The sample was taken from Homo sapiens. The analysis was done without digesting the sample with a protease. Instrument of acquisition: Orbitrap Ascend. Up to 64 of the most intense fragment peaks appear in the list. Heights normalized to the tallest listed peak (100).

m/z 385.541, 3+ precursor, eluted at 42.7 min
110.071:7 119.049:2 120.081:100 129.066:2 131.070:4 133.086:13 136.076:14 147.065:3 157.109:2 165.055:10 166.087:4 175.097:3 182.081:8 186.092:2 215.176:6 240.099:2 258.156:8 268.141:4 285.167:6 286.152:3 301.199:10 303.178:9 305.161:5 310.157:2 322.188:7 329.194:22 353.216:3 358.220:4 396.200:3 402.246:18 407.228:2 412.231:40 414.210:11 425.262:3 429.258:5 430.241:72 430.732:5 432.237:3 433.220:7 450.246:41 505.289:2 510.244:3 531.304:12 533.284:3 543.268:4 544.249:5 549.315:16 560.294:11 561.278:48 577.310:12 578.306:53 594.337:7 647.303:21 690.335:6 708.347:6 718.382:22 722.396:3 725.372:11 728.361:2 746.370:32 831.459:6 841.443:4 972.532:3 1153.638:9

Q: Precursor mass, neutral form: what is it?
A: 1153.601 Da [(m/z − 1.00728) × 3].

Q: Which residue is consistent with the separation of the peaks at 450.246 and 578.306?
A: The gap equals 128.060 and corresponds to glutamine (Q), which has a residue mass of 128.059.

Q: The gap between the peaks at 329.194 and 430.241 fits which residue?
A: The match is threonine (T): gap 101.047, residue mass 101.048.

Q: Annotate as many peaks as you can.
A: imm F = 120.081, y(1) = 166.087, b(2) = 258.156, int. QR = 285.167, a(3) = 301.199, y(2)-NH3 = 305.161, y(2) = 322.188, b(3) = 329.194, a(4) = 402.246, b(4)-H2O = 412.231, b(4) = 430.241, y(3)-H2O = 432.237, y(3)-NH3 = 433.220, y(3) = 450.246, a(5) = 549.315, y(4)-H2O = 560.294, y(4)-NH3 = 561.278, b(5) = 577.310, y(4) = 578.306, y(5)-NH3 = 708.347, y(5) = 725.372

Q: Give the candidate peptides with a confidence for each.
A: RTATFQQRF
ID confidence: 0.99
Probably co-isolated: HSERHVLLY [z=3] - y(1) = 182.081, b(4) = 510.244, b(5) = 647.303, b(6) = 746.370, b(8) = 972.532